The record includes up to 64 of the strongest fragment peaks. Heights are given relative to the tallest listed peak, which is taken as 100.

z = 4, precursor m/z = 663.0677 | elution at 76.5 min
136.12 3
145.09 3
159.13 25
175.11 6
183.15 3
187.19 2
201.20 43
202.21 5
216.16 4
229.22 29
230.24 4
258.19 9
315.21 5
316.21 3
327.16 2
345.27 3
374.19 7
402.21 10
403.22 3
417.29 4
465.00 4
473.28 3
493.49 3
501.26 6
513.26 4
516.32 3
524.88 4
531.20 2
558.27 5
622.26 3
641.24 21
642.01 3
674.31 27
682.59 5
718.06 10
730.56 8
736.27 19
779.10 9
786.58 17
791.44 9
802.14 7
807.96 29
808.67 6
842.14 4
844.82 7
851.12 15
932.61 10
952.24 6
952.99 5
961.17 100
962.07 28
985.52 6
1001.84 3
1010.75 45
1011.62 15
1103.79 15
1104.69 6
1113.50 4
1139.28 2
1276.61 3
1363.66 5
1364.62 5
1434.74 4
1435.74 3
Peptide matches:
- VESGAWVGYEHASYQGHQFVLER (prob. 99%)
Modifications: none; Molecular formula: C120H169N33O36; Matched intensity: 72%; Species: Danio rerio; Measured neutral mass: 2648.242 Da
Interpreted peaks: y16²⁺ (961.17), y17²⁺ (1010.75), a2 (201.20), y21³⁺ (807.96), b2 (229.22), y17³⁺ (674.31), W immonium (159.13), y16³⁺ (641.24), y18³⁺ (736.27), y13²⁺ or b8 (786.58), y14²⁺ or y22³⁺ (851.12), y18²⁺ (1103.79), y12²⁺ (718.06), y15²⁺ (932.61), y6 (791.44), y20³⁺ (779.10), y1 (175.11), y11 (1363.66), y11 13C (1364.62), y11²⁺ (682.59), y7²⁺ (465.00), y3 (417.29), y12 (1434.74), y9 (1113.50), y12 13C (1435.74), y4 (516.32), Y immonium (136.12), a4 (345.27), y8²⁺ (493.49), y10 (1276.61), y19²⁺ (1139.28)

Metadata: The sample under study is from Danio rerio. Conditions of this sample: material: extracellular vesicles. Enzyme used for proteolysis: trypsin. For these measurements the instrument was LTQ Orbitrap and fragmentation was done by HCD. Fragment m/z values are accurate only to about 0.5.